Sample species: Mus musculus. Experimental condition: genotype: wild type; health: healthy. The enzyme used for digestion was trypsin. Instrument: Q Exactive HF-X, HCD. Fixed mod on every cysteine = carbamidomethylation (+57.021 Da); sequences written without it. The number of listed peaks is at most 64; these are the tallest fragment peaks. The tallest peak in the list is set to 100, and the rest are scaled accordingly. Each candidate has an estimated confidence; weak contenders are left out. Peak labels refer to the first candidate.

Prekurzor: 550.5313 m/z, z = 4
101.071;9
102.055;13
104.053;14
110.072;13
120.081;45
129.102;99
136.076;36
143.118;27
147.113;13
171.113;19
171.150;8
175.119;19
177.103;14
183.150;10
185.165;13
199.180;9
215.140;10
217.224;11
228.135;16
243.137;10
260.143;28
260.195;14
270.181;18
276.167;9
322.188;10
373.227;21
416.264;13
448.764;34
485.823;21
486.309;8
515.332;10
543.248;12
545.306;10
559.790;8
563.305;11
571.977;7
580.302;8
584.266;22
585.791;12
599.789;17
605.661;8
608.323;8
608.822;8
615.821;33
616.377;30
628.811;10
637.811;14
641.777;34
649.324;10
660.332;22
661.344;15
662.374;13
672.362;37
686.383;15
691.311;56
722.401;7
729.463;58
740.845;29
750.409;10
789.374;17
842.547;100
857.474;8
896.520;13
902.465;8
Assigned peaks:
175.119 → y1 +R
416.264 → y3 +LQ
545.306 → y4 +E
660.332 → y5 +D
789.374 → y6 +E
902.465 → y7 +L
543.248 → b9^2
599.789 → b10^2 +L
649.324 → b11^2 +V
101.071 → immonium Q
102.055 → immonium E
110.072 → immonium H
136.076 → immonium Y
ID: SKYIHPDDELVLEDELQR
Probability: 90%
Close rivals: none
Theoretical neutral mass: 2198.0855 Da
Precursor error: +4.8 ppm
Share of listed intensity explained: 16%
Cleavages seen: 8 of 17
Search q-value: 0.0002
Protein's organism: Mus musculus
Precursor neutral mass: 2198.096 Da
Stretches of unproven order: S1-E9, L16-Q17
Probable co-eluting peptide: MKLLTVQLR, 2+, precursor 551.34. Ions: b2 260.143, b3 373.227, b4 486.309, y4 515.332, y5 616.377, y6 729.463, y7 842.547